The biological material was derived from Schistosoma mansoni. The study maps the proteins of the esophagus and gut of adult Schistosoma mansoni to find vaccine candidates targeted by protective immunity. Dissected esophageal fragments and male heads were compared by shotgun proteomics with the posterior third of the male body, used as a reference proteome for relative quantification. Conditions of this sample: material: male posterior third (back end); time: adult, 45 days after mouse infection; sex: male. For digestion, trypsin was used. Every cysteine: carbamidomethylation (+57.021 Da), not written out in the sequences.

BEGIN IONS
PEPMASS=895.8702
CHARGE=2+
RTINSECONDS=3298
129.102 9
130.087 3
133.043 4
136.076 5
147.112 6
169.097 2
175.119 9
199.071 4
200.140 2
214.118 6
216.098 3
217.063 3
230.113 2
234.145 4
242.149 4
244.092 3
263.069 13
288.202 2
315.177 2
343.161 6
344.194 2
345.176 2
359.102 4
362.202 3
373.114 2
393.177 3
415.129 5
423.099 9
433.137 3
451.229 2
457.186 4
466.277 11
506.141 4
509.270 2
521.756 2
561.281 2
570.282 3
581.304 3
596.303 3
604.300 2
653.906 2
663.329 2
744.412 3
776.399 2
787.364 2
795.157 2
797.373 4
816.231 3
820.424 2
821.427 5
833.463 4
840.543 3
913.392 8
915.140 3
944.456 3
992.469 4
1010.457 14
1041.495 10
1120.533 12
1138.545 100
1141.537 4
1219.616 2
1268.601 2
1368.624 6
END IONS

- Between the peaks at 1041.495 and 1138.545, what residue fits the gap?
  Taking the difference yields 97.050, in agreement with proline (P), residue mass 97.053.

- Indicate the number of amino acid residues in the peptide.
  It has 14 residues.

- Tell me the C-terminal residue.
  That is lysine (K).

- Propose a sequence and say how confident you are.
  M(ox)DCTEPPFSEDRYK [0.99]

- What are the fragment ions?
  1138.55	y9
263.07	b2
1120.53	y9-H2O
466.28	y3
1041.50	y8
129.10	y1-H2O
423.10	b3
147.11	y1
1368.62	y11
136.08	imm. Y
797.37	y6
359.10	b3-CH4SO
506.14	b4-H2O
199.07	b2-CH4SO
133.04	imm. C(cam)
581.30	y4
130.09	y1-NH3
944.46	y7

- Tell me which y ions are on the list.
  y1, y3, y4, y6, y7, y8, y9 and y11.

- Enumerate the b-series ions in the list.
  b2 and b3.

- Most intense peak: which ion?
  m/z 1138.545 is identified as y9, representing the last 9 residues (PPFSEDRYK), charge 1+.